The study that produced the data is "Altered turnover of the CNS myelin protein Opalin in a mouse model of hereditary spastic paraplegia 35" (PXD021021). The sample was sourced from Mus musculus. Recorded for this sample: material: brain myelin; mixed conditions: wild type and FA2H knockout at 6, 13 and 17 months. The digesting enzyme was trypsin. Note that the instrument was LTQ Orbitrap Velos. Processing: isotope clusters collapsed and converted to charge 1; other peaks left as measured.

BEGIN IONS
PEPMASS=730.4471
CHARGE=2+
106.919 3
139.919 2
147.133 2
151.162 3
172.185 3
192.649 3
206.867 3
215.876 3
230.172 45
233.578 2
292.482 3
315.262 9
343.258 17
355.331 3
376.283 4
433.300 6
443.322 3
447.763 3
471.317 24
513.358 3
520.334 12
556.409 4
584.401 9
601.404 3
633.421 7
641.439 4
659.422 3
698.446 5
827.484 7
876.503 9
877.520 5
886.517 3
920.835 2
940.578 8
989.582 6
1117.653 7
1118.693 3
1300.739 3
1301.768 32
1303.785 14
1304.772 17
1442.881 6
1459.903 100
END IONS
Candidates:
  [TMT6plex]-LQINELSGK[TMT6plex], probability 99%
Share of listed intensity explained: 68%; Bonds covered: 8 of 8; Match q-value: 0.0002; From protein: Microtubule cross-linking factor 3 (Mtcl3, Q6NZL0); Residues: 708-716; Measured neutral mass: 1458.880 Da; Order not fixed by the main ion series: none
Annotated peaks:
* 1459.90 = p
* 230.17 = intact tag
* 471.32 = b2
* 343.26 = b1
* 520.33 = y3
* 876.50 = y6
* 315.26 = a1
* 584.40 = b3
* 940.58 = b6
* 633.42 = y4
* 827.48 = b5
* 1117.65 = y8
* 989.58 = y7
* 433.30 = y2
* 698.45 = b4
* 376.28 = y1
* 556.41 = a3
* 443.32 = a2